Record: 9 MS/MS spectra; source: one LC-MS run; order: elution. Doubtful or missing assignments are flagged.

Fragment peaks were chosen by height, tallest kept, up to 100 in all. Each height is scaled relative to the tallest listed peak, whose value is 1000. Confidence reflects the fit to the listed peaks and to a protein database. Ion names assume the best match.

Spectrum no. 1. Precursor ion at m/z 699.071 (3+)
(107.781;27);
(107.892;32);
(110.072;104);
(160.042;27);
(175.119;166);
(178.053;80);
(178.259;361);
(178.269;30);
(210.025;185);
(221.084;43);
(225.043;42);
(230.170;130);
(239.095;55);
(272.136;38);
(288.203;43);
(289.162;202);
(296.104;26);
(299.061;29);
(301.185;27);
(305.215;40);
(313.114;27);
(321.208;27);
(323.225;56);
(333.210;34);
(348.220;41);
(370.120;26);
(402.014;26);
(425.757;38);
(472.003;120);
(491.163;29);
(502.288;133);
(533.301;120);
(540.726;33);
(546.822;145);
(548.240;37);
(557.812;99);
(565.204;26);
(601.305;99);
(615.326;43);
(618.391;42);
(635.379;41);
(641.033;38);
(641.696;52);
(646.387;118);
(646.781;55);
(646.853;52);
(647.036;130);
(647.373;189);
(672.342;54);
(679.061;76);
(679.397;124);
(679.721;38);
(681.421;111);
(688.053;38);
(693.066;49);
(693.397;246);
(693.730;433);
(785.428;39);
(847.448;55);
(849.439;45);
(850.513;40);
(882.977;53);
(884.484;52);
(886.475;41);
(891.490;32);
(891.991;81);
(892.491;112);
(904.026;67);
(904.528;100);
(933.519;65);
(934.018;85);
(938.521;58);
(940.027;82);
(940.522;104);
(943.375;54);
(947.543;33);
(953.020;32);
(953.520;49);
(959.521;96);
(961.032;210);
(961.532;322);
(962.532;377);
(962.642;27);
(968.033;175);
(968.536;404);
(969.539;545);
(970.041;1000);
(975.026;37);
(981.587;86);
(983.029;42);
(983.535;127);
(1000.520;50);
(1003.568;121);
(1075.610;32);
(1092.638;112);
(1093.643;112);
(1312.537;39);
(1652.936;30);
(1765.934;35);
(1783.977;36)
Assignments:
y1 +R	175.12
y2 +N	289.16
y4 +K(tmtpro)E	850.51
y4++	425.76
y6 +IE	1092.64
y6++	546.82
y7++ +D(na)	615.33
b3 +(tmtpro)-K(tmtpro)ED(na)	1003.57
b3++	502.29
b7++	904.03
y2-NH3	272.14
y5-H2O	961.53
y5-NH3	962.53
y6-NH3	1075.61
precursor-H2O+++	693.07
precursor-NH3+++	693.40
intact tag	305.22
precursor-NH3+++ 13C	693.73
b7++ 13C	904.53
y6 13C	1093.64
Interpretation: (tmtpro)-K(tmtpro)EDIEK(tmtpro)ENR plus a sodium ion in place of a proton (+21.982 Da), site not determined 90%

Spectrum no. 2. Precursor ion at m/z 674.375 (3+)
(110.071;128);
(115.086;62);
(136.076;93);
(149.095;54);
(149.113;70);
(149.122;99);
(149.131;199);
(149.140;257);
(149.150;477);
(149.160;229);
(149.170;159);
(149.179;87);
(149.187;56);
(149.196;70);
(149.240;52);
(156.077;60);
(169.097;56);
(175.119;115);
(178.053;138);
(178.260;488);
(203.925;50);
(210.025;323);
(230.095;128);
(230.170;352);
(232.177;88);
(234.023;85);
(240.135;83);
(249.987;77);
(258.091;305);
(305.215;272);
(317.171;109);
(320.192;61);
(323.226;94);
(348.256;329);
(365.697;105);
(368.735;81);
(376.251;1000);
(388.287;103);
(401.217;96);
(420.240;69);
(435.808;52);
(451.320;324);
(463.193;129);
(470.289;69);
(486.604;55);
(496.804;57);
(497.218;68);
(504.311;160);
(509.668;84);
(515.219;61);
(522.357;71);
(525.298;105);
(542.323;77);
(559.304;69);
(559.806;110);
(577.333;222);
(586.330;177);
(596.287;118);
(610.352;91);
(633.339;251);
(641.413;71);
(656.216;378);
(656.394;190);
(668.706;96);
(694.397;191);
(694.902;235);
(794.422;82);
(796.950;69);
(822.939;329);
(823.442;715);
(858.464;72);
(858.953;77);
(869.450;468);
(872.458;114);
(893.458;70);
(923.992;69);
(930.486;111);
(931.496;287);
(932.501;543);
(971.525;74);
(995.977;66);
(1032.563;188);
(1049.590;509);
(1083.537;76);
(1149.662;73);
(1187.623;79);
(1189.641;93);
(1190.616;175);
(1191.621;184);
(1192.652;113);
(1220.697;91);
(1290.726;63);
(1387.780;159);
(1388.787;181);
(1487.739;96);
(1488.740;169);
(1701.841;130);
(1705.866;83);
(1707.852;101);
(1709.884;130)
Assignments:
y1 +K(tmtpro)	451.32
y3++ +ER	368.74
y6 +PSE	1049.59
y6++	525.30
y8++ +AV	610.35
y9 +A	1290.73
y10 +P	1387.78
y10++	694.40
y12++ +PC(cam)	822.94
b1 +(tmtpro)-A	376.25
b3 +PC(cam)	633.34
b6 +PAA	872.46
b7 +V	971.53
y6-NH3	1032.56
a1	348.26
int(PAA)	240.14
int(PC(cam)PAA)	497.22
int(PC(cam)PAAV)	596.29
intact tag	305.22
y10++ 13C	694.90
y12++ 13C	823.44
y10 13C	1388.79
Interpretation: (tmtpro)-APC(cam)PAAVPSEERK(tmtpro) picked at isotope +1 90%

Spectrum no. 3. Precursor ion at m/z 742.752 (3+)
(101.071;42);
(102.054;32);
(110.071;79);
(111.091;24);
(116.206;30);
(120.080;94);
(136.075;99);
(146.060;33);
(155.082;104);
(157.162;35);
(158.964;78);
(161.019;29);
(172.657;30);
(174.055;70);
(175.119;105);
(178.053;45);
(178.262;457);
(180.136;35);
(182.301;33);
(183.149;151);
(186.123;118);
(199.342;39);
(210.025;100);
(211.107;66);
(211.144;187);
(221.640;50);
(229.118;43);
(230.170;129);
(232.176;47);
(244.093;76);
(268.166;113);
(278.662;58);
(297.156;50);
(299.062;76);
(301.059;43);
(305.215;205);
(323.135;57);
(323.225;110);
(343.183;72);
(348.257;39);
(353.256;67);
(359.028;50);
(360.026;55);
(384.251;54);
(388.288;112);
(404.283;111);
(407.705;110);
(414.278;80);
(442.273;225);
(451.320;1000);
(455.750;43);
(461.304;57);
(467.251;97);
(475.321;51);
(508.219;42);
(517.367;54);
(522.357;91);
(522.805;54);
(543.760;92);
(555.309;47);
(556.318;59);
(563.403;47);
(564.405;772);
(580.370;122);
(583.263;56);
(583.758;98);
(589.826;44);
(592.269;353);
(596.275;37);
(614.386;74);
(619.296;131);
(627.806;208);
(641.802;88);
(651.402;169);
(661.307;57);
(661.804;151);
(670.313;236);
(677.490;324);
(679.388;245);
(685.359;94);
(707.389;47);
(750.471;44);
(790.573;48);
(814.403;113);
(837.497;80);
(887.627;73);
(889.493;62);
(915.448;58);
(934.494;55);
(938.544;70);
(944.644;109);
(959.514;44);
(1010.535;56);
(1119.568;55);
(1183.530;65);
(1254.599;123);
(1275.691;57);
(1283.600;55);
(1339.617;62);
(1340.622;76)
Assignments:
y1 +K(tmtpro)	451.32
y2 +I	564.41
y3 +I	677.49
y4 +L	790.57
y5 +P	887.63
y6 +G	944.64
y7++ +V	522.36
b1 +(tmtpro)-H	442.27
b1++	221.64
b2 +N	556.32
b2++	278.66
b3 +E	685.36
b3++	343.18
b4 +E	814.40
b4++	407.71
b5 +T	915.45
b8 +GD(-h2o)N	1183.53
b8++	592.27
b9++ +V	641.80
b10 +G	1339.62
b10++	670.31
b8-H2O++	583.26
b8-NH3++	583.76
b10-H2O++	661.31
b10-NH3++	661.80
a1	414.28
int(GP)	155.08
int(PL-CO)	183.15
int(PL)	211.14
int(NE)	244.09
int(GPL)	268.17
E immonium	102.05
H immonium	110.07
intact tag	305.22
b10 13C	1340.62
Interpretation: (tmtpro)-HNEETGD(-h2o)NVGPLIIK(tmtpro) 85%; or none of these 15%

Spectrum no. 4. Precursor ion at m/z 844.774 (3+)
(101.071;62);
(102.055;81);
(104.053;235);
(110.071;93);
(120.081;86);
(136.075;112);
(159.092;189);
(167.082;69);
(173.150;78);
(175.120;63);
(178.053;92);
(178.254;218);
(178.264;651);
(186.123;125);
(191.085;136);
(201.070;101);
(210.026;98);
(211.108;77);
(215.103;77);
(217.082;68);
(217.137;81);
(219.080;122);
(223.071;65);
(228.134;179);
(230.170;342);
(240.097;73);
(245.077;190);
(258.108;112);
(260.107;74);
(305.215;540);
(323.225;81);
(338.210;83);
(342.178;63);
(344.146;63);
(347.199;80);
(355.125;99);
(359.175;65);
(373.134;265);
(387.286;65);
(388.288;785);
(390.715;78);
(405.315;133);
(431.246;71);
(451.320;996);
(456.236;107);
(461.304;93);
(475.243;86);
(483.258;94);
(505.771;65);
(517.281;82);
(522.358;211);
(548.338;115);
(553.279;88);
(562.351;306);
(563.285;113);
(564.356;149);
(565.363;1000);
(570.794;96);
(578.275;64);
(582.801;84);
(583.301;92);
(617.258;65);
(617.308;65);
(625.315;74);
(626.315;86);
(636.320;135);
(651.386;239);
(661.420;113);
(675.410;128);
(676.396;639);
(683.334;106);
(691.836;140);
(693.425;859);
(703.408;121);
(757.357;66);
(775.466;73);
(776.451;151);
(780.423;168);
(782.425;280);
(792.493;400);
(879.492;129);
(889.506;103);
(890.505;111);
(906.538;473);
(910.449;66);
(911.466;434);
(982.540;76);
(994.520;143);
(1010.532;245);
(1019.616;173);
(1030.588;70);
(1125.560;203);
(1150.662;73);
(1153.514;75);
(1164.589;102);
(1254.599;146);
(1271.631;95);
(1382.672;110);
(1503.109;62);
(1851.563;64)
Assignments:
y1 +K(tmtpro)	451.32
y2 +N	565.36
y3 +Q	693.43
y4 +V	792.49
y5 +N	906.54
y6 +L	1019.62
y7 +M	1150.66
b2 +MS	219.08
b4 +MK(tmtpro)	782.43
b5 +E	911.47
b5++	456.24
b6 +V	1010.53
b6++	505.77
b7 +D	1125.56
b7++	563.29
b8 +E	1254.60
b9 +Q	1382.67
b9++	691.84
b10++ +M	757.36
y2-NH3	548.34
y3-H2O	675.41
y3-NH3	676.40
y4-NH3	775.47
y5-NH3	889.51
b2-H2O	201.07
a2	191.09
a6	982.54
int(VD)	215.10
int(DE-CO)	217.08
int(LN)	228.13
int(EQ-H2O)	240.10
int(DE)	245.08
int(EQ)	258.11
int(QM)	260.11
int(NVQ)	342.18
int(EVD)	344.15
int(DEQ-H2O)	355.13
int(MLN)	359.18
int(DEQ)	373.13
int(K(tmtpro)E)	562.35
int(SMK(tmtpro))	651.39
int(K(tmtpro)EV)	661.42
int(K(tmtpro)EVD)	776.45
int(SMK(tmtpro)E)	780.42
Q immonium	101.07
E immonium	102.06
M immonium	104.05
intact tag	305.22
y5-NH3 13C	890.51
Interpretation: MSMK(tmtpro)EVDEQMLNVQNK(tmtpro) 99%

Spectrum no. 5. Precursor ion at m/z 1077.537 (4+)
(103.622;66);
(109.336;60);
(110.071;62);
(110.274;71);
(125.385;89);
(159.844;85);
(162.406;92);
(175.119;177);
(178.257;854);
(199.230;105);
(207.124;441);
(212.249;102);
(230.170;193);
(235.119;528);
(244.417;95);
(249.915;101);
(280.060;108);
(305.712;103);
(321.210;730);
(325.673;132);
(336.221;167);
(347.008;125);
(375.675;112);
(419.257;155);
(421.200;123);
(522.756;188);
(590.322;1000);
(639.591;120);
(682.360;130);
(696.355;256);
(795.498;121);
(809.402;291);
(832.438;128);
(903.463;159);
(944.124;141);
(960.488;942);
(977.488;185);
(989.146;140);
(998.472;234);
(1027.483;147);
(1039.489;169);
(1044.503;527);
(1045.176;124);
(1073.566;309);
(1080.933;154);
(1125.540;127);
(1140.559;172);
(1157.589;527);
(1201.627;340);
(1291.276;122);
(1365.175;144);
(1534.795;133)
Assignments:
y1 +R	175.12
y8	903.46
y9 +G	960.49
y10 +I	1073.57
y11 +Q	1201.63
y14 +GYL	1534.80
y21++	1365.18
b1 +(tmtpro)-N	419.26
b3 +GN	590.32
b8	1044.50
b9 +L	1157.59
b11++ +PH	696.36
b8-NH3	1027.48
b9-NH3	1140.56
int(PH-CO)	207.12
int(PH)	235.12
int(PHW)	421.20
H immonium	110.07
Interpretation: (tmtpro)-NGNPNGEGLPHWPEYDEK(tmtpro)EGYLQIGATTQQAQR picked at isotope +1 90%

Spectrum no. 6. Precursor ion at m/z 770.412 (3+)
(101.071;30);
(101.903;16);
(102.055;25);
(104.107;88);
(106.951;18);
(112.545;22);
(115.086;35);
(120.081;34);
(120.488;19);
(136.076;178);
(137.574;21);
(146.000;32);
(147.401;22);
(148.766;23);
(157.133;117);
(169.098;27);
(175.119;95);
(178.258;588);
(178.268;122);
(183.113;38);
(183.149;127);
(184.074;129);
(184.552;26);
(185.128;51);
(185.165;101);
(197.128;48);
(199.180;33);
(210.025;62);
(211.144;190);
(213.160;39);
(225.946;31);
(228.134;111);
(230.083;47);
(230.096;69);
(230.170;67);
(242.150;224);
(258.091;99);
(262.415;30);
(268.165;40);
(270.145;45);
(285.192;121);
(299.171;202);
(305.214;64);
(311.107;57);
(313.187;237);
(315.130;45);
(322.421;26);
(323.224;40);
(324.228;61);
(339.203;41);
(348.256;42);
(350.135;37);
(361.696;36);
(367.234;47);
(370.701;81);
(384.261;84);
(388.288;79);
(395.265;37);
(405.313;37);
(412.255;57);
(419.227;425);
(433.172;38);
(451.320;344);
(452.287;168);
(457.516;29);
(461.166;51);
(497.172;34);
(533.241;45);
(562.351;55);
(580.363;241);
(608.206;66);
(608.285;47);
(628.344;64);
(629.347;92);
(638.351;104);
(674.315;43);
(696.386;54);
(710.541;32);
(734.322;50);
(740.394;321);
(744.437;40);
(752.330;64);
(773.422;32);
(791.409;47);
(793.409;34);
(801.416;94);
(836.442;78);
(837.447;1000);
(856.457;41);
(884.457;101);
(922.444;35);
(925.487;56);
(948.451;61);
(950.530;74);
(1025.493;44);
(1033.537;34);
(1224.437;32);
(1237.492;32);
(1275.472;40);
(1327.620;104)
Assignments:
y1 +K(tmtpro)	451.32
y2 +E	580.36
y3 +C(cam)	740.39
y3++	370.70
y4 +P	837.45
y4++	419.23
y5 +I	950.53
b2 +AI	185.13
b3 +G	242.15
b4 +A	313.19
b5 +V	412.26
y2-H2O	562.35
y3-H2O++	361.70
a2	157.13
a4	285.19
a5	384.26
int(GAV)	228.13
int(AVP)	268.17
int(IQG)	299.17
int(QGE)	315.13
int(PLI)	324.23
int(GEY)	350.14
int(PLIQ)	452.29
int(GEYM(ox))	497.17
int(PLIQGE)	638.35
Q immonium	101.07
E immonium	102.06
Y immonium	136.08
intact tag	305.21
Interpretation: AIGAVPLIQGEYM(ox)IPC(cam)EK(tmtpro) 80%; or AIGAVP(ox)LIQGEYMIPC(cam)EK(tmtpro) 15%
These differ only in where the modification sits.

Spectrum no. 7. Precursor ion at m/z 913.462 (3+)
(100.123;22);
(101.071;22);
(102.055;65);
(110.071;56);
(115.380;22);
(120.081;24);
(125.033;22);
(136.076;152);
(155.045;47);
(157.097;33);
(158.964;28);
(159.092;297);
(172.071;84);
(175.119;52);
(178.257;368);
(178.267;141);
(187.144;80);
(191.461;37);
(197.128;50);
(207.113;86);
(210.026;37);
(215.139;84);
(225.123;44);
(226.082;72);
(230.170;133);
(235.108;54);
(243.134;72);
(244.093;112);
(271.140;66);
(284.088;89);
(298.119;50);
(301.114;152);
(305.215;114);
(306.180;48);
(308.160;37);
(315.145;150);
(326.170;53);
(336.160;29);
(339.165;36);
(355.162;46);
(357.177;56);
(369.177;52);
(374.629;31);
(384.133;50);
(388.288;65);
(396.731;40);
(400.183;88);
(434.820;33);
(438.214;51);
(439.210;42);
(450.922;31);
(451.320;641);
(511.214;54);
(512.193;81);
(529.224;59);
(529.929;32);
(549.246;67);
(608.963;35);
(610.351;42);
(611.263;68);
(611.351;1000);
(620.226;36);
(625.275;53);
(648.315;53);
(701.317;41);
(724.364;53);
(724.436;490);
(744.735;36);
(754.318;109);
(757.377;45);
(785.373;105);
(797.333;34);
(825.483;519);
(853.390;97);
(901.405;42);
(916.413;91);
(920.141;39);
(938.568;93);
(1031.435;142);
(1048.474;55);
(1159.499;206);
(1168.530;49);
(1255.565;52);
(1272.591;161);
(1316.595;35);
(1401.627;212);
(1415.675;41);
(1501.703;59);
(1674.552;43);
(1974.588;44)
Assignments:
y1 +K(tmtpro)	451.32
y2 +C(cam)	611.35
y2++	306.18
y3 +L	724.44
y4 +T	825.48
y5 +L	938.57
b2 +AY	235.11
b4 +WQ	549.25
b5 +V	648.32
b6 +H	785.37
b7 +M	916.41
b8 +D	1031.44
b9 +Q	1159.50
b10 +L	1272.59
b11 +E	1401.63
b11++	701.32
b10-NH3	1255.57
a2	207.11
a6	757.38
int(VG)	157.10
int(GN)	172.07
int(LT-CO)	187.14
int(LT-H2O)	197.13
int(LT)	215.14
int(LE-H2O)	225.12
int(LE)	243.13
int(DQ)	244.09
int(VGN)	271.14
int(GNE)	301.11
int(WQ)	315.15
int(DQL)	357.18
int(HMD)	384.13
int(EVGN)	400.18
int(HMDQ)	512.19
Q immonium	101.07
E immonium	102.06
H immonium	110.07
Y immonium	136.08
W immonium	159.09
intact tag	305.22
Interpretation: AYWQVHMDQLEVGNELTLC(cam)K(tmtpro) 99%

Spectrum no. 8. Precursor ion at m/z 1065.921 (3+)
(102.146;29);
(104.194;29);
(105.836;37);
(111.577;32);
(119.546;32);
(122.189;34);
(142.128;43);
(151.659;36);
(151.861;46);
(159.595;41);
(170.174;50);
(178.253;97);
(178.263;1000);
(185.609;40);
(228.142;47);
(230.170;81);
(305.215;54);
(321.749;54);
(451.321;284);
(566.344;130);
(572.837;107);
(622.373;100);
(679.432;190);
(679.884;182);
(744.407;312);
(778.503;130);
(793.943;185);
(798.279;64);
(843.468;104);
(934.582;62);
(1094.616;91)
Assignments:
y1 +K(tmtpro)	451.32
y2 +D	566.34
y3 +L	679.43
y4 +V	778.50
y6 +GV	934.58
y7 +C(cam)	1094.62
b4++	572.84
b5++ +V	622.37
b6++ +D	679.88
b7++ +E	744.41
b8++ +V	793.94
b9++ +V	843.47
intact tag	305.22
Interpretation: (tmtpro)-EK(tmtpro)MFVDEVVTGQEC(cam)GVVLDK(tmtpro) picked at isotope +1 98%

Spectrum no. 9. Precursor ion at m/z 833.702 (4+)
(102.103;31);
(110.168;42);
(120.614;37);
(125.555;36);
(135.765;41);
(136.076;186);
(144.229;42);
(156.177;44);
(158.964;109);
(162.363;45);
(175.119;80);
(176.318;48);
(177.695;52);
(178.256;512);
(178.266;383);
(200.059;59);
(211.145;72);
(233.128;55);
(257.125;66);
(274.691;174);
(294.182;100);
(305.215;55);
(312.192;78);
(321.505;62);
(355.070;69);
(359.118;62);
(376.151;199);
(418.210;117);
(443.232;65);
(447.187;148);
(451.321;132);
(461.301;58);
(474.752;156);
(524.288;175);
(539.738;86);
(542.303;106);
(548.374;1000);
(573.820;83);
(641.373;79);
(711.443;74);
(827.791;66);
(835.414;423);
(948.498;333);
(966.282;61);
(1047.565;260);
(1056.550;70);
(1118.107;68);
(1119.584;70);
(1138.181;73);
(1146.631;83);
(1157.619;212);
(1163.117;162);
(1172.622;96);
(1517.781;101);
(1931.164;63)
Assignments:
y1 +K(tmtpro)	451.32
y2 +P	548.37
y2++	274.69
y3 +Y	711.44
y7	1157.62
b5	835.41
b6 +L	948.50
b7 +V	1047.57
b8 +V	1146.63
b12	1517.78
int(PL)	211.15
int(AGQ)	257.13
int(PLT-H2O)	294.18
int(PLT)	312.19
int(DQD)	359.12
int(PYD)	376.15
int(M(ox)VVP)	443.23
int(PYDA)	447.19
Y immonium	136.08
intact tag	305.22
Interpretation: (tmtpro)-TADQDLVVDAGQPLTM(ox)VVPYDAYPK(tmtpro) picked at isotope +1 75%; or (tmtpro)-TADQDLVVDAGQP(ox)LTMVVPYDAYPK(tmtpro) picked at isotope +1 15%
These differ only in where the modification sits.

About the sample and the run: Organism of origin: Mus musculus. Sample conditions: material: heart. The proteins were cleaved with trypsin. Data were collected with HCD fragmentation on Orbitrap Fusion Lumos.